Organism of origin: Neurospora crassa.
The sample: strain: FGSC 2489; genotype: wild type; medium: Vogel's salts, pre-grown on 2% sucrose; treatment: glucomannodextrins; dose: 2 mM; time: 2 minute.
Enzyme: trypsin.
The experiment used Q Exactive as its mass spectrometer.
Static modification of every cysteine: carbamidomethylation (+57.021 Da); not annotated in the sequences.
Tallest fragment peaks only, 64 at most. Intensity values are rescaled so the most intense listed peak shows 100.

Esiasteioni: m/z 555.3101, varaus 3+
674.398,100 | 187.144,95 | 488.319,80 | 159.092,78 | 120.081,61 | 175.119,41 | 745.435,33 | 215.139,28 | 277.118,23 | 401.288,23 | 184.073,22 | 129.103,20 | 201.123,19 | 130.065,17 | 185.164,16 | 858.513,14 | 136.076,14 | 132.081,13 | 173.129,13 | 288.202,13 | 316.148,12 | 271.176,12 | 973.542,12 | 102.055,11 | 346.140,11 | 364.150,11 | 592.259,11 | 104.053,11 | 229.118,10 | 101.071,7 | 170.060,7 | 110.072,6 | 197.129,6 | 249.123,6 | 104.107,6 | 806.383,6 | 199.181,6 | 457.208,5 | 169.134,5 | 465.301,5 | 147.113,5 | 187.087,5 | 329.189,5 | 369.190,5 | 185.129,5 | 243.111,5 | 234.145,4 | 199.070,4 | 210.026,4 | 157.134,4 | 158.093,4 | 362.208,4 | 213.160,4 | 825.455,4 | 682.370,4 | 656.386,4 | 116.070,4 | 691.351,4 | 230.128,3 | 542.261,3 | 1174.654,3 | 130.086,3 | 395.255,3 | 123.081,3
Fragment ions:
175.12: y1 +R
288.20: y2 +L
401.29: y3 +L
488.32: y4 +S
674.40: y5 +W
745.44: y6 +A
858.51: y7 +L
973.54: y8 +D
215.14: b2 +TI
362.21: b3 +F
806.38: b7
158.09: y1-NH3
271.18: y2-NH3
656.39: y5-H2O
329.19: y5-NH3^2
197.13: b2-H2O
187.14: a2
157.13: internal LA-CO
173.13: internal SL-CO
185.13: internal LA
201.12: internal SL
229.12: internal LD
249.12: internal FE-CO
277.12: internal FE
316.15: internal SLD
346.14: internal FES-H2O
364.15: internal FES
102.06: imm(E)
120.08: imm(F)
159.09: imm(W)
Proposed sequence: TIFESLDLAWSLLR, near certain
Mods: none
Molecular formula: C78H122N18O22
From protein: V-type proton ATPase subunit B (vma-2, P11593)
Organism: Neurospora crassa
Residues the ladder does not order: T1-I2, E4-L6